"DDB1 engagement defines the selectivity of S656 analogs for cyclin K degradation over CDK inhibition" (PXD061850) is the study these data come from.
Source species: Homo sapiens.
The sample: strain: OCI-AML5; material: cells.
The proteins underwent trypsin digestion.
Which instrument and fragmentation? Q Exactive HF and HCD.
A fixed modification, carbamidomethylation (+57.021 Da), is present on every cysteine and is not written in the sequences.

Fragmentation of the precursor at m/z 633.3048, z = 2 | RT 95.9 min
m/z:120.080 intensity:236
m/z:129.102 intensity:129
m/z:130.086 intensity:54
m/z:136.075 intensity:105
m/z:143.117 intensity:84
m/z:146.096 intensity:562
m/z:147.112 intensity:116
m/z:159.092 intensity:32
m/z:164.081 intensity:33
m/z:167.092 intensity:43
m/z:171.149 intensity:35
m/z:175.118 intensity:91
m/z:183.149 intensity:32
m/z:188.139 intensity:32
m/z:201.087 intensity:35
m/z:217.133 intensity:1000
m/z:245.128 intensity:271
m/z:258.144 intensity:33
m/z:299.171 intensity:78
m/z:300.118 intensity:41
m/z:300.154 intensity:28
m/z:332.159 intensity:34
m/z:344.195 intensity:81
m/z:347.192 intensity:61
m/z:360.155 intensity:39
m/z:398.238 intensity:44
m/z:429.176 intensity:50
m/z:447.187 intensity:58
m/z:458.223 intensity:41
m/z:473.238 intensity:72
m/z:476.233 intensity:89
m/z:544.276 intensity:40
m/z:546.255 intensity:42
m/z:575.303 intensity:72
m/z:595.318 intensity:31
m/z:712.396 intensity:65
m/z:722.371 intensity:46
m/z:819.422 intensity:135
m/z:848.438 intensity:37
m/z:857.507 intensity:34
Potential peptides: {"[+26.0157]-AFSDPFVEAEK": "high, 90%"}
PTMs: an acetaldehyde adduct on the N-terminus
Monoisotopic mass: 1264.5976 Da
Explained intensity: 67%
Protein match: Heat shock 70 kDa protein 4 (HSPA4, P34932)
Protein's organism: Homo sapiens
Observed mass: 1264.595 Da
Peak identities: 147.112 is y_1, 347.192 is y_3, 476.233 is y_4, 575.303 is y_5, 722.371 is y_6, 819.422 is y_7, 245.128 is b_2, 332.159 is b_3, 447.187 is b_4, 129.102 is y_1-H2O, 130.086 is y_1-NH3, 258.144 is y_2-H2O, 458.223 is y_4-H2O, 429.176 is b_4-H2O, 217.133 is a_2, 201.087 is internal EA, 300.118 is internal SDP, 300.154 is internal VEA, 344.195 is internal PFV, 360.155 is internal DPF, 473.238 is internal PFVE, 544.276 is internal PFVEA, 120.080 is F immonium